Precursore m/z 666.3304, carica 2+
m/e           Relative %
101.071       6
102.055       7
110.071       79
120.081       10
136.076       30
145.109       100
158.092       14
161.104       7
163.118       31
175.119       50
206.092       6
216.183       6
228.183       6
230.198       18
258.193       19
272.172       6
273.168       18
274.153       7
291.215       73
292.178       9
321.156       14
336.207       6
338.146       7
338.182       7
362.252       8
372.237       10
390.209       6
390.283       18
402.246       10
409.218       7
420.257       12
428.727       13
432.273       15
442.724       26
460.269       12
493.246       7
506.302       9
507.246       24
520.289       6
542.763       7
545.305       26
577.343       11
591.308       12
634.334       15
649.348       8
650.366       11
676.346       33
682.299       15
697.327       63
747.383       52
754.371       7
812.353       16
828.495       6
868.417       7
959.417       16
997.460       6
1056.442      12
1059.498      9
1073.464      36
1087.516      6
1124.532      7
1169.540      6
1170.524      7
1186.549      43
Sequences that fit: {"[iTRAQ4plex]-INFDSNSAYR selected as M+1": "90%", "[iTRAQ4plex]-QYMDMEVK[iTRAQ4plex]": "5%"}
Modified residues: an iTRAQ 4-plex tag on the N-terminus | Matched intensity: 38% | Residues whose order the peaks leave open: S5-S7
Explained peaks for the leading candidate:
imm(F) 120.081
imm(Y) 136.076
whole tag 145.109
y1-NH3 158.092
y1 175.119
a1 230.198
b1 258.193
y2-NH3 321.156
y2 338.182
b2 372.237
y3 409.218
b4 634.334
y6 697.327
y7 812.353
y8 959.417
y9-NH3 1056.442
y9 1073.464

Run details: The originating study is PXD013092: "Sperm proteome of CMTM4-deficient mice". Taxon: Mus musculus. Sample conditions: material: sperm; itraq mix: Cmtm4 knockout and wild type. Protein cleavage by trypsin. Instrument used: Q Exactive.